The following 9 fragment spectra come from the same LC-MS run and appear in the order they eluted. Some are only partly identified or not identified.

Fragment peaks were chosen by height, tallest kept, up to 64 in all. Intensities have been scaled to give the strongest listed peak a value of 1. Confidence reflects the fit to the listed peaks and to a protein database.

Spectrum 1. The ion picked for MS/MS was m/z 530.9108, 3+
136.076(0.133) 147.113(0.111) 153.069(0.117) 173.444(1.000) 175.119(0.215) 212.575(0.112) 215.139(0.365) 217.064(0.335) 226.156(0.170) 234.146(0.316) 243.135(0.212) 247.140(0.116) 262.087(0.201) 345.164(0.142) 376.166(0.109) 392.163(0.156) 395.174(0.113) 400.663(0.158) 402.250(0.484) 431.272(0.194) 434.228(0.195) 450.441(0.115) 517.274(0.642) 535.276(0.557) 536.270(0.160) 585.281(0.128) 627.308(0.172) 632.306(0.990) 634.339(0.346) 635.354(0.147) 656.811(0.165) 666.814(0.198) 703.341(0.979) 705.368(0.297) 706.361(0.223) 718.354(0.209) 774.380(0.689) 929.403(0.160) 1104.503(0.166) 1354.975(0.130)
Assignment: M[Oxidation]NPKDSQAADDQVR
Chance of being right: 99%
Calculated mass: 1589.7104 Da
Bonds covered: 8 of 13
Assignments: y5 (632.31) | y6 (703.34) | y7 (774.38) | y4 (517.27) | y3 (402.25) | y1 (175.12) | b2 (262.09) | internal PK (226.16) | y10 (1104.50) | y12-NH3^2 (656.81) | b7-NH3^2 (400.66)

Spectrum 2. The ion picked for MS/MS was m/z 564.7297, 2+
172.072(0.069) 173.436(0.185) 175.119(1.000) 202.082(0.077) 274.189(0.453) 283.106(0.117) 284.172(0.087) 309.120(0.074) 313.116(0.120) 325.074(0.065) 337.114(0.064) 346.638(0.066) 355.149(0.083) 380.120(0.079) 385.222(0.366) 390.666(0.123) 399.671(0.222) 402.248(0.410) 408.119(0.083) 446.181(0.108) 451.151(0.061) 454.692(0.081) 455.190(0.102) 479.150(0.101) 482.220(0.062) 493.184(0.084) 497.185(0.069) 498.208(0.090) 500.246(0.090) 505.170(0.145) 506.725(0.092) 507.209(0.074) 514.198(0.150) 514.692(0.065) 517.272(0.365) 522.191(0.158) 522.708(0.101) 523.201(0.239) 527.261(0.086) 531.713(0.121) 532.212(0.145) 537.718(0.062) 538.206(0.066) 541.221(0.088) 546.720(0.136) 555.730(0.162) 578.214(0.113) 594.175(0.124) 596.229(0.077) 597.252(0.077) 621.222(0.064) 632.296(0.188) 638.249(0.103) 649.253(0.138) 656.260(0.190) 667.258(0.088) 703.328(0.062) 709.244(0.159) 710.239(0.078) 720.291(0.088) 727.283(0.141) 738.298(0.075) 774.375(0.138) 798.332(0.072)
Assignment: DSQAADDQVR + an aluminium ion in place of three protons (+23.958 Da) (site open)
Chance of being right: 90%
Assignments: y1 (175.12) | y2 (274.19) | y3 (402.25) | y3-NH3 (385.22) | y4 (517.27) | y7^2 (399.67) | y5 (656.26) | precursor-H2O^2 (555.73) | y6 (727.28) | b6-H2O (594.18) | y7-H2O^2 (390.67) | b3-H2O (313.12) | y5-H2O (638.25) | b5-H2O (455.19) | y9-H2O^2 (498.21) | y4-NH3 (500.25) | y6-H2O^2 (355.15) | y8-H2O^2 (454.69) | y9^2 (507.21) | y7 (798.33)

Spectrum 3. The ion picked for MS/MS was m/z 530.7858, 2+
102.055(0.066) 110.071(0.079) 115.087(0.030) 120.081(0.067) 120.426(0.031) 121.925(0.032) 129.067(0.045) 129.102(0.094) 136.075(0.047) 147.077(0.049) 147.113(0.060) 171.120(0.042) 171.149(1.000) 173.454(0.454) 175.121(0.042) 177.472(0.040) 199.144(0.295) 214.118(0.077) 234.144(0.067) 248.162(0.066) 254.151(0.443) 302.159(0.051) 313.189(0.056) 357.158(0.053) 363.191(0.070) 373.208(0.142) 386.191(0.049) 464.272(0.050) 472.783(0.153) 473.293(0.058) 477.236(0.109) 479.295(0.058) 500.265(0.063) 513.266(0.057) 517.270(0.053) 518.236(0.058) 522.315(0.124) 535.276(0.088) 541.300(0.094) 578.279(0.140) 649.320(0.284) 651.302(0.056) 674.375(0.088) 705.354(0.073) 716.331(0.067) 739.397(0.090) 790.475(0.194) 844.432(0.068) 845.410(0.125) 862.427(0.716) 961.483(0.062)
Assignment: VVGGVATNN[Deamidated]TK
Chance of being right: 85%
Could also be: VVGGVATN[Deamidated]NTK - 10%
Calculated mass: 1059.5560 Da
Bonds covered: 9 of 10
Assignments, taking the likeliest candidate: a2 (171.15) | y9 (862.43) | b2 (199.14) | y6 (649.32) | y5 (578.28) | y9-NH3 (845.41) | y4 (477.24) | y1-H2O (129.10) | internal VGG (214.12) | y3 (363.19) | y9-H2O (844.43) | y2 (248.16) | y10 (961.48) | y1 (147.11) | b4 (313.19)

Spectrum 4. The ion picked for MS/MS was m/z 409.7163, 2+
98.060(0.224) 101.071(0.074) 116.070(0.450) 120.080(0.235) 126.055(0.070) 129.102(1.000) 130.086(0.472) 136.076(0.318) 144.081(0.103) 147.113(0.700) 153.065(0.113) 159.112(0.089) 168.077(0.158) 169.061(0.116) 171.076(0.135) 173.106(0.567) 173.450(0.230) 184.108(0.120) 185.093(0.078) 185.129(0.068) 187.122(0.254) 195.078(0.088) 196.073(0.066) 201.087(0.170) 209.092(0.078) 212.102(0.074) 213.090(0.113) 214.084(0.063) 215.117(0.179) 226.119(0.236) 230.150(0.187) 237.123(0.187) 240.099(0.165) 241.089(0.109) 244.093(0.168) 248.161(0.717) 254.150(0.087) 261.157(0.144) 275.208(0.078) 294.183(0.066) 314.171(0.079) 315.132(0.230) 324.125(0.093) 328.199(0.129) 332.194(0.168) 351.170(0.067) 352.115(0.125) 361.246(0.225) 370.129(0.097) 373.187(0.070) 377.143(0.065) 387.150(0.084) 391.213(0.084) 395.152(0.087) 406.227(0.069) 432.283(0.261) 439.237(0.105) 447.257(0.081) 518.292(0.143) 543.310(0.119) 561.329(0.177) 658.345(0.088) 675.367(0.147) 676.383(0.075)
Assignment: [Acetyl]-TNEALTK
Chance of being right: 90%
Calculated mass: 817.4181 Da
Bonds covered: 6 of 6
Assignments: y1-H2O (129.10) | y2 (248.16) | y1 (147.11) | y1-NH3 (130.09) | a1 (116.07) | y4 (432.28) | internal NEA (315.13) | y3 (361.25) | y2-H2O (230.15) | y5 (561.33) | b2-H2O (240.10) | y6 (675.37) | y5-H2O (543.31) | b3-NH3 (370.13) | y6-NH3 (658.35) | b3 (387.15) | internal EAL (314.17)

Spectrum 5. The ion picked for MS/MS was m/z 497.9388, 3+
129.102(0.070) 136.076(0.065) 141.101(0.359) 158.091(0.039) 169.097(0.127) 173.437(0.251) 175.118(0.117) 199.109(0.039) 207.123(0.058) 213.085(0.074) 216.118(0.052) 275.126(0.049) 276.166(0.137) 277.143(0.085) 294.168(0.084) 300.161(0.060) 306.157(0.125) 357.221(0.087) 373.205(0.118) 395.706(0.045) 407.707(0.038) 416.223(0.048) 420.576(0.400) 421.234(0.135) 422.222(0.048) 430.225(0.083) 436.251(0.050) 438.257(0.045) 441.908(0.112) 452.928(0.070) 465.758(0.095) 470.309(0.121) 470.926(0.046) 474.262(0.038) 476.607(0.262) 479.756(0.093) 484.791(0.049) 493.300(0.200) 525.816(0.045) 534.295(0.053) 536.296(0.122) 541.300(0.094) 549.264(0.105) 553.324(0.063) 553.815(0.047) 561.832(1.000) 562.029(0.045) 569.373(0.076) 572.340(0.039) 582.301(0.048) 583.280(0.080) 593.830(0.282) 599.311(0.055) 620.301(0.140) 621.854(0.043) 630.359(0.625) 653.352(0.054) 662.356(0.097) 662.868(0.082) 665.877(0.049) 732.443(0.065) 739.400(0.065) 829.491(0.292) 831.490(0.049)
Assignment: [Delta:H(2)C(2)]-AAHHRPYVIVM[Oxidation]R
Chance of being right: 80%
Could also be: something unlisted - 20%
Assignments: y9-CH4SO^2 (561.83) | y10-CH4SO^2 (630.36) | a2 (141.10) | y7-CH4SO (829.49) | y9^2 (593.83) | precursor-CH4SO^3 (476.61) | b2 (169.10) | b3 (306.16) | b9^2 (536.30) | y4-CH4SO (470.31) | y1 (175.12) | y10^3 (441.91) | y10^2 (662.36) | b8^2 (479.76) | b7^2 (430.23) | y5-CH4SO (569.37) | y6-CH4SO (732.44) | Imm-Y (136.08) | b5^2 (300.16) | b5 (599.31) | y1-NH3 (158.09) | internal PYVIV (572.34)

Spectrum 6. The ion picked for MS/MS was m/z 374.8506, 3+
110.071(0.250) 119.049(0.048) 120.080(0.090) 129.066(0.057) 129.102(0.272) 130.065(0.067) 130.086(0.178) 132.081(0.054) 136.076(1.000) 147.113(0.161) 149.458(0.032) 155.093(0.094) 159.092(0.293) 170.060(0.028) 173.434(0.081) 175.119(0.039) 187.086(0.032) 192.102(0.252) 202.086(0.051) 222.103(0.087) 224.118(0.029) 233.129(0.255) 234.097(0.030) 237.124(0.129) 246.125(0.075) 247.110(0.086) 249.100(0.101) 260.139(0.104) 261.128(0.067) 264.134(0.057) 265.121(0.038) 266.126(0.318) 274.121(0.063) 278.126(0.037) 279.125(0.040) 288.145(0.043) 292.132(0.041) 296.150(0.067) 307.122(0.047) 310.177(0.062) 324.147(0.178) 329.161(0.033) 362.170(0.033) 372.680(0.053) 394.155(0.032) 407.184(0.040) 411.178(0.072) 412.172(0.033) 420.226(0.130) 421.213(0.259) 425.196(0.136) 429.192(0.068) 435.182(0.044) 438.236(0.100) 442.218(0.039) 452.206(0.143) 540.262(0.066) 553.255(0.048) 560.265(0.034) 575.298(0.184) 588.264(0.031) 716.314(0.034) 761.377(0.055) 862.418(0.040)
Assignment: PYTWHQYK
Chance of being right: 99%
Calculated mass: 1121.5294 Da
Bonds covered: 6 of 7
Assignments: Imm-Y (136.08) | internal HQ (266.13) | Imm-W (159.09) | y1-H2O (129.10) | y3-NH3 (421.21) | a2 (233.13) | Imm-H (110.07) | y4 (575.30) | y1-NH3 (130.09) | internal WH (324.15) | y1 (147.11) | internal WHQ (452.21) | internal TWH (425.20) | y3-H2O (420.23) | internal YT-CO (237.12) | y3 (438.24) | internal YT-H2O (247.11) | internal WH-CO (296.15) | b2 (261.13) | y2 (310.18) | y5 (761.38) | y5-NH3^2 (372.68) | internal TWHQ (553.26) | y4^2 (288.15) | y6 (862.42) | b6^2 (407.18) | internal YT (265.12) | b3 (362.17)

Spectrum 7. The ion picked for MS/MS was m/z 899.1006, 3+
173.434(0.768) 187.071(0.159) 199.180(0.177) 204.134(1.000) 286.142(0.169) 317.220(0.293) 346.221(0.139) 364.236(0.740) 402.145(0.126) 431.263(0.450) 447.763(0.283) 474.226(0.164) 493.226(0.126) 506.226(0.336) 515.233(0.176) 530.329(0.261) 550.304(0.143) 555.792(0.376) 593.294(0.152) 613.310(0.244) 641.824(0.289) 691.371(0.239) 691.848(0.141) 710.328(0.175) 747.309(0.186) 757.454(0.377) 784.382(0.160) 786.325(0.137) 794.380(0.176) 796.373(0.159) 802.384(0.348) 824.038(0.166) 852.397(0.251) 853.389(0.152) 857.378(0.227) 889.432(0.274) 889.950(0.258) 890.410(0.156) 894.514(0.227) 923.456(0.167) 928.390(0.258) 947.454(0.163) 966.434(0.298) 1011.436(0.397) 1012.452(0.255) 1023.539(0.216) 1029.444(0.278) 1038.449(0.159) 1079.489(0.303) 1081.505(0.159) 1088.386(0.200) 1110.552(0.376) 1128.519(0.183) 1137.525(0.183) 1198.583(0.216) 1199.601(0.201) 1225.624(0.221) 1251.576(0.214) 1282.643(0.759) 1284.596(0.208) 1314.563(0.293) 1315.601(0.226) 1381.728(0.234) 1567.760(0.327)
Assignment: LIHGEC[Carbamidomethyl]M[Oxidation]ATVGEVGN[Deamidated]SEHNLVNIGK
Chance of being right: 80%
Could also be: LIHGEC[Carbamidomethyl]M[Oxidation]ATVGEVGN[Deamidated]SEHNLVNLGK - 15%
Assignments, taking the likeliest candidate: y2 (204.13) | y12 (1282.64) | b3 (364.24) | y4 (431.26) | b9-H2O (1011.44) | y7 (757.45) | y10^2 (555.79) | b9-H2O^2 (506.23) | y15 (1567.76) | y3 (317.22) | b12 (1314.56) | y12^2 (641.82) | y8^2 (447.76) | b9 (1029.44) | y5 (530.33) | b8 (928.39) | y11^2 (613.31) | y13 (1381.73) | y8 (894.51) | b7 (857.38) | y11 (1225.62) | y9 (1023.54) | b10 (1128.52) | a2 (199.18) | b9^2 (515.23) | b6 (710.33) | internal VGE (286.14) | y15^2 (784.38) | internal GE (187.07) | b5 (550.30) | b3-H2O (346.22)

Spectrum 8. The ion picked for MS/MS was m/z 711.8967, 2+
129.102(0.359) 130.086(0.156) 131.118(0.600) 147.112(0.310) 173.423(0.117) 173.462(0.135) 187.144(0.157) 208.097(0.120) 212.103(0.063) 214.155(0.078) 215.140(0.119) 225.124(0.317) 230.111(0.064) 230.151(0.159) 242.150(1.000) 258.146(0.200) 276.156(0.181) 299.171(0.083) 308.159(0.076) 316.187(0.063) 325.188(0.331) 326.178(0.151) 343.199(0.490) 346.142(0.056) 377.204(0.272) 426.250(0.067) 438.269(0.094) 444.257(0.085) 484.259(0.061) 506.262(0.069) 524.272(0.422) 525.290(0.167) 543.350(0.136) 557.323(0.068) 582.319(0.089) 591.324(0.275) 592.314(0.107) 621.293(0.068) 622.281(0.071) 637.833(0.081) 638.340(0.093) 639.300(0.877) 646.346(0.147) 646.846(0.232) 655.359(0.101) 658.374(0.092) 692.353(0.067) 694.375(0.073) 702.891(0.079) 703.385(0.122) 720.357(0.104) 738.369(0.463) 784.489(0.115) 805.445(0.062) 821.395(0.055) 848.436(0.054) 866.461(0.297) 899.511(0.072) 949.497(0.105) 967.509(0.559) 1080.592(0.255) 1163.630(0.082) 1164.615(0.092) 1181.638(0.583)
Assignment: LQTLTKVN[Deamidated]FTEK
Chance of being right: 99%
Calculated mass: 1421.7766 Da
Bonds covered: 11 of 11
Assignments: b2 (242.15) | y5 (639.30) | y10 (1181.64) | y8 (967.51) | b3 (343.20) | y6 (738.37) | y4 (524.27) | y1-H2O (129.10) | b3-H2O (325.19) | b2-NH3 (225.12) | y1 (147.11) | y7 (866.46) | y10^2 (591.32) | y3 (377.20) | y9 (1080.59) | y11-NH3^2 (646.85) | y2-H2O (258.15) | y2 (276.16) | internal TK (230.15) | internal TL-CO (187.14) | y1-NH3 (130.09) | y11-H2O^2 (646.35) | precursor-NH3^2 (703.39) | internal TL (215.14) | b7 (784.49) | y8-H2O (949.50) | y6-H2O (720.36) | y11^2 (655.36) | b4-H2O (438.27) | y10-NH3 (1164.62) | y10-H2O^2 (582.32) | y10-H2O (1163.63) | precursor-H2O^2 (702.89) | a2 (214.16) | b8 (899.51) | y4-H2O (506.26) | b5 (557.32) | y5-H2O (621.29) | internal TLT (316.19) | y8^2 (484.26)

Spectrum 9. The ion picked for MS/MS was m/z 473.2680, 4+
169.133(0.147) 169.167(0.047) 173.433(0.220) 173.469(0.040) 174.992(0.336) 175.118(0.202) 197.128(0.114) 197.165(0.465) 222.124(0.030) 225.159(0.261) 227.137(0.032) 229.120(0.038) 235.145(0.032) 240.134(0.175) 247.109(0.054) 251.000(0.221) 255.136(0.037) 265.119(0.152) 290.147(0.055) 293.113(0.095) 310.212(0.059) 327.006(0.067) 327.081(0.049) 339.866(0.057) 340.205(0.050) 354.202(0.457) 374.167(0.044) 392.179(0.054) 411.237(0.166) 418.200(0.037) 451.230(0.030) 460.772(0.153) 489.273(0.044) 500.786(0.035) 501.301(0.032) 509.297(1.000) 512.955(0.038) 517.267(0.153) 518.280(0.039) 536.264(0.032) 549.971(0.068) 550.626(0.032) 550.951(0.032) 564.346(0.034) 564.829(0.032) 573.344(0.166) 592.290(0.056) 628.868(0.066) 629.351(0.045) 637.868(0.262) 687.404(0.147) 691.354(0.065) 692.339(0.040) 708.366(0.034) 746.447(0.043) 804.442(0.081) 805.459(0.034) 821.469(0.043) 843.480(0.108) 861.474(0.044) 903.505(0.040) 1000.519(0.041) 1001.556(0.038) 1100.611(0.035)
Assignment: [Delta:H(2)C(2)]-VVEYVEKPVIVYRDR
Chance of being right: 90%
Calculated mass: 1889.0411 Da
Bonds covered: 11 of 14
Assignments: y8^2 (509.30) | a2 (197.17) | b3 (354.20) | y10^2 (637.87) | b2 (225.16) | y1 (175.12) | y9^2 (573.34) | y6^2 (411.24) | y7^2 (460.77) | b4 (517.27) | internal EY-CO (265.12) | internal PV-CO (169.13) | y11^2 (687.40) | internal PV (197.13) | internal EY (293.11) | y6-NH3 (804.44) | y10-H2O^2 (628.87) | y5-NH3 (691.35) | internal PVI (310.21) | y8^3 (339.87) | y4-NH3 (592.29) | y2 (290.15) | y10-NH3^2 (629.35) | a4 (489.27) | y6 (821.47) | y7-NH3 (903.51) | y12^3 (512.96) | internal VE (229.12) | y8-NH3^2 (500.79) | y5 (708.37) | y9-H2O^2 (564.35) | y9-NH3^2 (564.83)

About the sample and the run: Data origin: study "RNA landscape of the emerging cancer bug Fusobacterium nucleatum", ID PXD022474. The sample was taken from Fusobacterium nucleatum subsp. nucleatum ATCC 23726. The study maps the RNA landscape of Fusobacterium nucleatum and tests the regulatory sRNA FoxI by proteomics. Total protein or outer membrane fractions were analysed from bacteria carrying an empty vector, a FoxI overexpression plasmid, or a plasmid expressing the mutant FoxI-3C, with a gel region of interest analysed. Proteins alkylated, acetone precipitated and trypsin digested; peptides desalted and analysed by nano LC-MS/MS on an Orbitrap Fusion with PicoView ion source. Experimental condition: strain: ATCC 23726. Proteolysis: trypsin. Tandem mass spectra were obtained on Orbitrap Fusion by means of HCD fragmentation.